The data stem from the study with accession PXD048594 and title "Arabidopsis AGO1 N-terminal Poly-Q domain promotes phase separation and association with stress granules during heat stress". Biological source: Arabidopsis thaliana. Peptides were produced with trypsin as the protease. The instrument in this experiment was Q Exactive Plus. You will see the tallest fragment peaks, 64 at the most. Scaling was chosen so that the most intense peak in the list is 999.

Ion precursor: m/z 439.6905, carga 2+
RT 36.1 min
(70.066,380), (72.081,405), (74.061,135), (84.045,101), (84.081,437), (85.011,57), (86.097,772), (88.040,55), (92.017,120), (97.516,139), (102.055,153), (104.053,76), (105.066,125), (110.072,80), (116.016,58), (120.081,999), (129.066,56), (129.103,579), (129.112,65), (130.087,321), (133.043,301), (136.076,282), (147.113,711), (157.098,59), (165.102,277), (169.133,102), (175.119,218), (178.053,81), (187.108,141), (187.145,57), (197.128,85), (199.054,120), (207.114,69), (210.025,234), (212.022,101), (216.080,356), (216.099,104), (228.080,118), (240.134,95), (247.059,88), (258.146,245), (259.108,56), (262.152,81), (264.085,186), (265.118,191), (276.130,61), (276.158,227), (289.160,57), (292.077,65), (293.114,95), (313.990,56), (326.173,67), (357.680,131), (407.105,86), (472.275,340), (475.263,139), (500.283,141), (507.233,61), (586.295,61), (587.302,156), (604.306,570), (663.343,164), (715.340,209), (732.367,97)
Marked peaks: {"70.066": "imm(P)", "72.081": "imm(V)", "84.045": "imm(E-18)", "84.081": "imm(K-17)", "88.040": "imm(D)", "102.055": "imm(E)", "104.053": "imm(M)", "129.103": "y1-18", "130.087": "y1-17", "133.043": "a1", "147.113": "y1", "258.146": "y2-18", "264.085": "a2", "276.158": "y2", "292.077": "b2", "326.173": "internal-PVE", "407.105": "b3", "472.275": "y4", "587.302": "y5"}
Top hit: C[+57.0215]MDPVEK
Certainty: 98%
Modifications: carbamidomethylation on C1
Chemical formula: C35H59N9O13S2
Theoretical neutral mass: 877.3674 Da
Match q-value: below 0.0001
Order not fixed by the main ion series: C1-M2, P4-V5